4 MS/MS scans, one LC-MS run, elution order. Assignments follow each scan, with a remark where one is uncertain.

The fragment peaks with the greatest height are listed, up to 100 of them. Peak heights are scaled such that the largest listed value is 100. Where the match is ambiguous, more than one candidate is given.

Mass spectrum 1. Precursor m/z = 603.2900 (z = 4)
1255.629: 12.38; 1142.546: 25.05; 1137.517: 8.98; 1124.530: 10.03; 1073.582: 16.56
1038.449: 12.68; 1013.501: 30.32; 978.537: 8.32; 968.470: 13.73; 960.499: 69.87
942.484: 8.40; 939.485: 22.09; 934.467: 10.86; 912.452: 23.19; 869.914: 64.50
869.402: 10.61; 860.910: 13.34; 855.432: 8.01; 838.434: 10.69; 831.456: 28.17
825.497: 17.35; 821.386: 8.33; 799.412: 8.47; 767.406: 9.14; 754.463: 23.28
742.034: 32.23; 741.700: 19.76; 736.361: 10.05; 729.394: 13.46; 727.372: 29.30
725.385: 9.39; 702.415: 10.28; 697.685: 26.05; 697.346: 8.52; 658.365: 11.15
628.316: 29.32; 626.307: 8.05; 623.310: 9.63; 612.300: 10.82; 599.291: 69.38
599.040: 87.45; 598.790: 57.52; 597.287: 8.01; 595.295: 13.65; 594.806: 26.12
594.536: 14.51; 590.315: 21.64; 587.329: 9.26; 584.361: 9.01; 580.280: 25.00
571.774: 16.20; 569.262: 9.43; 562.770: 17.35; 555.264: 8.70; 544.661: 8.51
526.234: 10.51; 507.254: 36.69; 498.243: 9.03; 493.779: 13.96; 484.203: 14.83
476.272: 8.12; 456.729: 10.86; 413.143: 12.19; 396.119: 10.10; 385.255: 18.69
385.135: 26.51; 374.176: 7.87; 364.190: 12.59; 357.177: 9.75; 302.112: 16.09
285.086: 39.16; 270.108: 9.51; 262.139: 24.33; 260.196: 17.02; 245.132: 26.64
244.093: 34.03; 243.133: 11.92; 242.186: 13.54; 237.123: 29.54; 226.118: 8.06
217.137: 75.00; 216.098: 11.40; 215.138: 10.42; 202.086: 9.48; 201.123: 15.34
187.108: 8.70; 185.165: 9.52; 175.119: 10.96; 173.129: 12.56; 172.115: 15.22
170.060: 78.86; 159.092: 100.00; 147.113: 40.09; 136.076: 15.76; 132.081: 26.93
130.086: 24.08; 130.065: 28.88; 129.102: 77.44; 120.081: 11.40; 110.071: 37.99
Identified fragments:
  110.071 Imm-H
  129.102 y1-H2O
  130.086 y1-NH3
  147.113 y1
  159.092 Imm-W
  262.139 y2
  270.108 int(PGD)
  302.112 b2
  357.177 int(DQL)
  364.190 y6 2+
  385.135 int(PGDD)
  413.143 b3-NH3
  456.729 y8 2+
  476.272 y4
  484.203 int(PGDDV)
  498.243 y9-H2O 2+
  507.254 y9 2+
  526.234 b4-NH3
  562.770 y10-H2O 2+
  569.262 b10-NH3 2+
  571.774 y10 2+
  580.280 y16 3+
  590.315 y5
  597.287 int(PGDDVI)
  598.790 p-NH3 4+
  599.040 p-NH3 4+ isotope
  599.291 p-NH3 4+ 2nd isotope
  628.316 y11 2+
  727.372 y6
  741.700 y20 3+
  742.034 y20 3+ isotope
  821.386 y15 2+
  855.432 y7
  860.910 y16-H2O 2+
  869.914 y16 2+
  912.452 y8
  1013.501 y9
  1038.449 b9-NH3
  1124.530 y10-H2O
  1137.517 b10-NH3
  1142.546 y10
  1255.629 y11
Sequence: WDQLKPGDDVIETGQHNTLDK as its M+1 isotope
Confidence: 85%
Other possibilities: WDQ(deam)LKPGDDVIETGQHNTLDK 5%
The 1 Da shift has two readings: isotope or deamidation.

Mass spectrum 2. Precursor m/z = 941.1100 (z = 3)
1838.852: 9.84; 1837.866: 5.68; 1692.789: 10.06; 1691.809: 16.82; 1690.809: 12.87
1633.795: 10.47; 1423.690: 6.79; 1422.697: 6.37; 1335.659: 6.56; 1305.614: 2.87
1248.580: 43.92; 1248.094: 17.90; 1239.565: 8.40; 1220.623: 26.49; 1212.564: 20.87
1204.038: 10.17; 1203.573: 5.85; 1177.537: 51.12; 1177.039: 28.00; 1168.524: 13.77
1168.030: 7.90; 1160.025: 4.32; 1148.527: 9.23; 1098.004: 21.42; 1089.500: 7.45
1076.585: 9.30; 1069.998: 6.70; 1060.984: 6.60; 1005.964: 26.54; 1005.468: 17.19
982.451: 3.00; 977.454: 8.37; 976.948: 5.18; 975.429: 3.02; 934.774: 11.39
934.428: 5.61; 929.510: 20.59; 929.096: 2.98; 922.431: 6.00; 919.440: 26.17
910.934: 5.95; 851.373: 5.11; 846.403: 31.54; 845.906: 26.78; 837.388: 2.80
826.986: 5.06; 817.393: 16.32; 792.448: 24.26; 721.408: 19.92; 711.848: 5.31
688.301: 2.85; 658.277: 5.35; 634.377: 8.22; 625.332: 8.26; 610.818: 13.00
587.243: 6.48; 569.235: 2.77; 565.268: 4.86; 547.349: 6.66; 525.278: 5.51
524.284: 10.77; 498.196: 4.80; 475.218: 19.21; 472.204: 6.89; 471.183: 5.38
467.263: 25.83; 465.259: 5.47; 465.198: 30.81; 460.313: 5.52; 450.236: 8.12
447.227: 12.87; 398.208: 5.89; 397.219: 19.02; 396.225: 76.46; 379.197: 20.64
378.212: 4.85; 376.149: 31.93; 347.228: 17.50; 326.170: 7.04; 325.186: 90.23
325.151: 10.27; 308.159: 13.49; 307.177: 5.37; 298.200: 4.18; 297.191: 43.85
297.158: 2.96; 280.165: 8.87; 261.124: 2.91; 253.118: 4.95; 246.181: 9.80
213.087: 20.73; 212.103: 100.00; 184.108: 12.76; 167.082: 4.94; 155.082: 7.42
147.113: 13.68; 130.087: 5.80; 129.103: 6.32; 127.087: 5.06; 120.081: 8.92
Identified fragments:
  120.081 Imm-F
  129.103 y1-H2O
  130.087 y1-NH3
  147.113 y1
  246.181 y2
  347.228 y3
  398.208 b4
  460.313 y4
  465.259 y9 2+
  471.183 int(PNSDG)
  547.349 y5
  610.818 y12 2+
  634.377 y6
  711.848 y14 2+
  721.408 y7
  792.448 y8
  817.393 y16 2+
  837.388 y17-NH3 2+
  845.906 y17 2+
  846.403 y17 2+ isotope
  910.934 y18-NH3 2+
  919.440 y18 2+
  929.510 y9
  976.948 y19 2+
  977.454 y19 2+ isotope
  1005.468 y20 2+
  1005.964 y20 2+ isotope
  1060.984 y21-NH3 2+
  1076.585 y10
  1089.500 y22-NH3 2+
  1098.004 y22 2+
  1148.527 y23 2+
  1168.030 y24-H2O 2+
  1168.524 y24-NH3 2+
  1177.039 y24 2+
  1177.537 y24 2+ isotope
  1203.573 y25-H2O 2+
  1204.038 y25-NH3 2+
  1212.564 y25 2+
  1220.623 y12
  1239.565 y26-NH3 2+
  1248.094 y26 2+
  1335.659 y13
  1422.697 y14
  1423.690 y14 isotope
  1633.795 y16
  1690.809 y17
  1691.809 y17 isotope
  1837.866 y18
Sequence: (ac)-NGLAAGTGQGDFGPNSDGSFHASSSLTVK
Confidence: 99%

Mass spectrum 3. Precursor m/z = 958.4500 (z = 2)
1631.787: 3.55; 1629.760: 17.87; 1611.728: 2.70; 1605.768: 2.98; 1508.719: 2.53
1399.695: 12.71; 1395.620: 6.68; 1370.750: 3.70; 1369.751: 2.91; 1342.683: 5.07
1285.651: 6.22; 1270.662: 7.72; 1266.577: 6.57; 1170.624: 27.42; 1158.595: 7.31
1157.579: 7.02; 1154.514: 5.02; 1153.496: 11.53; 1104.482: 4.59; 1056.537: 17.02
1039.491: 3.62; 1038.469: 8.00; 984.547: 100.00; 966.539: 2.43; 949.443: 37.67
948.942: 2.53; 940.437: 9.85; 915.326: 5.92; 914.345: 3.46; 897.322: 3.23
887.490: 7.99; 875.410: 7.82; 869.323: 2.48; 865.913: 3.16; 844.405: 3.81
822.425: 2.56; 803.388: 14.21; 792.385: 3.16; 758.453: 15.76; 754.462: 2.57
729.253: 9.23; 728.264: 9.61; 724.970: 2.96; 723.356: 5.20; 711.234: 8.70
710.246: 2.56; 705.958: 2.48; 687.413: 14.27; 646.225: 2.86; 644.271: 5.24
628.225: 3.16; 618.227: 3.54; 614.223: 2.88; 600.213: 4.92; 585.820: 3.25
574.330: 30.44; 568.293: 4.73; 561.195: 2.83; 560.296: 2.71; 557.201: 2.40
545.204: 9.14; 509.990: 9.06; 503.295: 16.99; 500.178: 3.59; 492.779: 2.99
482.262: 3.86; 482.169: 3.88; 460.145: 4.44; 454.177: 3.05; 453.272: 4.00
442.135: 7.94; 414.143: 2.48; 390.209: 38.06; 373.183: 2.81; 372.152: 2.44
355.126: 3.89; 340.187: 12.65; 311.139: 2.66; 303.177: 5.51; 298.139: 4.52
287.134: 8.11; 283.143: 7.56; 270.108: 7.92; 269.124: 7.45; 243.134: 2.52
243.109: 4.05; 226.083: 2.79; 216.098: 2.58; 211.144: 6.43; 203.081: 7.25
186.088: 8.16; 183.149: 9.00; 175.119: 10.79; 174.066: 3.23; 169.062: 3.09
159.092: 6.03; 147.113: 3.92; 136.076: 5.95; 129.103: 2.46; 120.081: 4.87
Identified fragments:
  159.092 Imm-W
  175.119 y1
  216.098 int(SQ)
  298.139 int(PEA)
  303.177 y2
  373.183 y3-NH3
  390.209 y3
  482.262 int(PEALA)
  492.779 y9 2+
  500.178 b4-NH3
  503.295 y4
  557.201 b5-NH3
  574.330 y5
  585.820 y10 2+
  614.223 b6-NH3
  687.413 y6
  728.264 b7-H2O
  729.253 b7-NH3
  758.453 y7
  887.490 y8
  914.345 b8-H2O
  915.326 b8-NH3
  949.443 p-H2O 2+
  966.539 y9-H2O
  984.547 y9
  1170.624 y10
  1285.651 y11
  1342.683 y12
  1399.695 y13
Sequence: (carb)-Q(deam)GTWGGDWPEALAISQR
Confidence: 99%

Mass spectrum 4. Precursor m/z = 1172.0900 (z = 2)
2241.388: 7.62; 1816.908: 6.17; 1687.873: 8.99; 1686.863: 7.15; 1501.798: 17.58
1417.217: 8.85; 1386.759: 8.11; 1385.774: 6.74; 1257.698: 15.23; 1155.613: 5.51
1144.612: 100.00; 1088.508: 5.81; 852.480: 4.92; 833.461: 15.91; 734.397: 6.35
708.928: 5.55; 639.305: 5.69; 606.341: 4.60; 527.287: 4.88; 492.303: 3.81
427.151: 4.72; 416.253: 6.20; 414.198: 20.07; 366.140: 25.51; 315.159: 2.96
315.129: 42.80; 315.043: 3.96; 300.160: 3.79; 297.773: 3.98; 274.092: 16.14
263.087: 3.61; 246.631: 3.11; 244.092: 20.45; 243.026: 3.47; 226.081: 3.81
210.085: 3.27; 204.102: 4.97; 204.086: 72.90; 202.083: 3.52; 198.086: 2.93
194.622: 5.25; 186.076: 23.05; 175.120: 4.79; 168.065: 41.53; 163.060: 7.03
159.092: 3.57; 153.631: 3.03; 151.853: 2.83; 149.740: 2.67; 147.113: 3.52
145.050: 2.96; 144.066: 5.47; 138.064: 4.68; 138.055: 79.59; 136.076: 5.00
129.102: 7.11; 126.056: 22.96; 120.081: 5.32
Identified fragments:
  120.081 Imm-F
  159.092 Imm-W
  175.120 y1
  226.081 b2-H2O
  244.092 b2
  315.129 b3
  414.198 b4
  527.287 b5
  606.341 y5
  639.305 b6-NH3
  734.397 y6
  833.461 y7
  1144.612 y10
  1257.698 y11
  1385.774 y12
  1686.863 y14
  1687.873 y14 isotope
Sequence: NEAVLEWDQLPVDVQNGFIR as its M+1 isotope
Confidence: 80%
Other possibilities: NEAVLEWDQ(deam)LPVDVQNGFIR 5%
The 1 Da shift has two readings: isotope or deamidation.

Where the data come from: This one is from Homo sapiens. Proteolytic enzyme: trypsin. Fragmentation was done with HCD.